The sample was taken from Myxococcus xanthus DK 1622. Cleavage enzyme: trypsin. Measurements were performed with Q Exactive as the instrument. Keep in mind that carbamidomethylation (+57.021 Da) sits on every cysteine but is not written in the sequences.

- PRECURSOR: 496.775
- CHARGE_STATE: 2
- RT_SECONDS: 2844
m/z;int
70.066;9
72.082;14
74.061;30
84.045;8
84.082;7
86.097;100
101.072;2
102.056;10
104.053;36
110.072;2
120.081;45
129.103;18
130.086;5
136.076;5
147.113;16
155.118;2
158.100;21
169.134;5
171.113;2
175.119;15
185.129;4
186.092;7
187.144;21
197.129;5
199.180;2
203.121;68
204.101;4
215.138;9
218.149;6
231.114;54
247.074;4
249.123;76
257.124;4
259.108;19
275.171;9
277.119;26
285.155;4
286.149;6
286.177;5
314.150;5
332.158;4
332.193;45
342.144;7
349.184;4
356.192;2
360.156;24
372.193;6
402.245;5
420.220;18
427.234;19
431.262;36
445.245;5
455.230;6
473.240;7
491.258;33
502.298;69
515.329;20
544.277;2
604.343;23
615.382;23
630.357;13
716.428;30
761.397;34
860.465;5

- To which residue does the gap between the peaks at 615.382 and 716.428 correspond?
  The residue mass of threonine (T) is 101.048, which matches the gap of 101.046.

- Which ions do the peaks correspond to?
  y1 +K 147.113
y2 +A 218.149
y3 +G 275.171
y4 +G 332.193
y5 +V 431.262
y6 +A 502.298
y7 +L 615.382
y8 +T 716.428
b2 +EF 277.119
y1-H2O 129.103
y1-NH3 130.086
b2-H2O 259.108
b3-H2O 360.156
b4-H2O 473.240
b5-H2O 544.277
a1 102.056
a2 249.123
internal AV 171.113
internal LA 185.129
internal TL-CO 187.144
internal TL-H2O 197.129
internal TL 215.138
internal AVGG 285.155
internal TLA 286.177
imm V 72.082
imm T 74.061
imm E-H2O 84.045
imm K-NH3 84.082
imm L/I 86.097
imm F 120.081

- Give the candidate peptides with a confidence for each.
  #1 EFTLAVGGAK (0.99)

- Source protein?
  FAS1-like dehydratase domain-containing protein (MXAN_3018, Q1D7Z6), residues 26 to 35.

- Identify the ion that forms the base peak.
  The ion observed at m/z 86.097 is imm L/I. It represents the immonium ion of leucine or isoleucine.

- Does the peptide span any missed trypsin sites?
  No missed sites.

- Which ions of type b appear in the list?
  b2.